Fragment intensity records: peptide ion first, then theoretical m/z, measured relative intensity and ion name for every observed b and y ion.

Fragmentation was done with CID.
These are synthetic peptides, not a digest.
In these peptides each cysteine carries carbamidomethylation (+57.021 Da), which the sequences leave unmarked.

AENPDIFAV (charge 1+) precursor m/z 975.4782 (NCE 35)
527.21 4 b5
640.29 49 b6
661.36 33 y6
775.40 15 y7
787.36 64 b7
858.40 100 b8

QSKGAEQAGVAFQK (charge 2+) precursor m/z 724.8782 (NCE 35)
493.28 67 y4
617.33 100 y12 2+
649.37 33 y6
651.83 33 b13 2+
660.85 67 y13 2+
848.46 33 y8
1105.56 67 y11

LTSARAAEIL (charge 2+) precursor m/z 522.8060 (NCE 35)
215.14 9 b2
245.19 11 y2
373.21 2 b4
374.23 5 y3
400.72 15 b8 2+
415.74 3 y8 2+
445.27 2 y4
457.26 100 b9 2+
466.26 3 y9 2+
529.31 3 b5
600.35 3 b6
671.38 19 b7
672.40 7 y6
743.44 2 y7
800.43 50 b8
830.47 20 y8
913.51 25 b9
931.52 2 y9

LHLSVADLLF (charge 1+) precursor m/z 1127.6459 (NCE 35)
550.33 2 b5
621.37 3 b6
736.40 10 b7
764.42 2 y7
849.48 45 b8
962.57 100 b9